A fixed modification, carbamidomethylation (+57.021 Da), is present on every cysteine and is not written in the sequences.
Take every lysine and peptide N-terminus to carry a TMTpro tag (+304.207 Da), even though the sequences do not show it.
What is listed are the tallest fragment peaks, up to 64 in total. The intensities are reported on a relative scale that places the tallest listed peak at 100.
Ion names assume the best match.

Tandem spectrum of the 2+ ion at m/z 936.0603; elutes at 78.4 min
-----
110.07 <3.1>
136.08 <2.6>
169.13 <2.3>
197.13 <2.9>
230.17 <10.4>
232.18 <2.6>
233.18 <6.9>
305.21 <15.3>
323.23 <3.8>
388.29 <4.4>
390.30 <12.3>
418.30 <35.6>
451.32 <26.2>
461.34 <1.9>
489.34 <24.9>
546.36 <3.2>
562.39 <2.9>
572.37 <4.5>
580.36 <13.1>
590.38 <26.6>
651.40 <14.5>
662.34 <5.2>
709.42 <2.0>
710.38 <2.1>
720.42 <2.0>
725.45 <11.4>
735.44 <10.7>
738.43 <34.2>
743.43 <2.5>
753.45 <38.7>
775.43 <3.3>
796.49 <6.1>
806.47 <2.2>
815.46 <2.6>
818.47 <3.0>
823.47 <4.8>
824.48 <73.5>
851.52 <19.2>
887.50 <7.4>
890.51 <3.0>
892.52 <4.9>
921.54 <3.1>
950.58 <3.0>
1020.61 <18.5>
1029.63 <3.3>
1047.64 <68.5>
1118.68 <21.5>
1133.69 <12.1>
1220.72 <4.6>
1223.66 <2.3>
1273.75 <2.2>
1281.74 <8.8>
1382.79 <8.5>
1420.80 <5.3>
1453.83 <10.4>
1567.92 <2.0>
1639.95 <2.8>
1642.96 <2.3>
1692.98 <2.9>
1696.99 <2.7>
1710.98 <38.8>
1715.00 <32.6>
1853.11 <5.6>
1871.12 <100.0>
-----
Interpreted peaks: 451.32 [y_1]; 580.36 [y_2]; 651.40 [y_3]; 738.43 [y_4]; 851.52 [y_5]; 950.58 [y_6]; 1047.64 [y_7]; 1118.68 [y_8]; 1281.74 [y_9]; 1382.79 [y_10]; 1453.83 [y_11]; 418.30 [b_1]; 489.34 [b_2]; 590.38 [b_3]; 753.45 [b_4]; 824.48 [b_5]; 921.54 [b_6]; 1020.61 [b_7]; 1133.69 [b_8]; 1220.72 [b_9]; 1420.80 [b_11]; 720.42 [y_4-18]; 1029.63 [y_7-18]; 572.37 [b_3-18]; 735.44 [b_4-18]; 806.47 [b_5-18]; 1273.75 [b_10-18]; 390.30 [a_1]; 461.34 [a_2]; 562.39 [a_3]; 725.45 [a_4]; 796.49 [a_5]; 1871.12 [parent]; 169.13 [int(PV-28)]; 197.13 [int(PV)]; 136.08 [immonium Y]; 305.21 [cleaved tag]
Proposed peptides:
1. LATYAPVISAEK, 0.99
Modified residues: only the fixed ones | Calculated monoisotopic mass: 1870.1061 Da | Precursor mass error: -0.0 ppm | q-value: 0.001

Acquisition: Source species: Rattus norvegicus. Experimental condition: material: hippocampus; time: young adult (8 weeks old at start); tmt mix: ethanol gavage and water gavage rats; fraction: 12. Digest: trypsin. For these measurements the instrument was Q Exactive HF.